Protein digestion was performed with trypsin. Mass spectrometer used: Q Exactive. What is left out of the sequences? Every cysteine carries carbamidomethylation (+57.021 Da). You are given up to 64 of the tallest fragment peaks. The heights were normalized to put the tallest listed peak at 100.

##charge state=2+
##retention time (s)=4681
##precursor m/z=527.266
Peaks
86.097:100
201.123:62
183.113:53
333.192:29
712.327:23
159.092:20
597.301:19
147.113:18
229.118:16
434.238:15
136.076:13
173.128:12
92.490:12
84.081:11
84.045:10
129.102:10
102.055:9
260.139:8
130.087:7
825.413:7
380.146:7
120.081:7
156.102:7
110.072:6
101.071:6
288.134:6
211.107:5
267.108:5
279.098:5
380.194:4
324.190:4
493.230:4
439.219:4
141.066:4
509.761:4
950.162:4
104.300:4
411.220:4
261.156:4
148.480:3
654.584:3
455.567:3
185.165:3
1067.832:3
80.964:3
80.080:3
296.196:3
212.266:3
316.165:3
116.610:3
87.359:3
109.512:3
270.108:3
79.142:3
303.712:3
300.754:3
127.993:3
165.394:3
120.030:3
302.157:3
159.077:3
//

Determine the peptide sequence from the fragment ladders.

Precursor m/z 527.266 at 2+ works out to 1052.517 Da neutral mass.

In the y series, reading runs from the C-terminus and begins at water plus a proton (19.018):
y1 147.113: +128.095 = K
y2 333.192: +186.079 = W
y3 434.238: +101.046 = T
y4 597.301: +163.063 = Y
y5 712.327: +115.026 = D
y6 825.413: +113.086 = L/I
Gap between the last y ion and the whole peptide (MH+): 228.11 = possibly D + L/I, or E + V, or M + P

Together the steps give <gap 228.11>LDYTWK, with each open stretch written as its mass. L stands for leucine or isoleucine, which have the same mass.

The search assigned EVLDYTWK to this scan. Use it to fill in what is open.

The gap of 228.11 is EV, calculated 228.111.
The whole peptide comes to 1052.518 Da, against 1052.517 measured.

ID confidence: 99%
Marked peaks: 147.113 = y1; 333.192 = y2; 434.238 = y3; 597.301 = y4; 712.327 = y5; 825.413 = y6; 229.118 = b2; 129.102 = y1-H2O; 130.087 = y1-NH3; 316.165 = y2-NH3; 211.107 = b2-H2O; 324.190 = b3-H2O; 439.219 = b4-H2O; 102.055 = a1; 201.123 = a2; 260.139 = TW-CO internal; 279.098 = DY internal; 288.134 = TW internal; 380.146 = DYT internal; 493.230 = LDYT internal; 84.045 = E-H2O immonium; 84.081 = K-NH3 immonium; 86.097 = L/I immonium; 136.076 = Y immonium; 159.092 = W immonium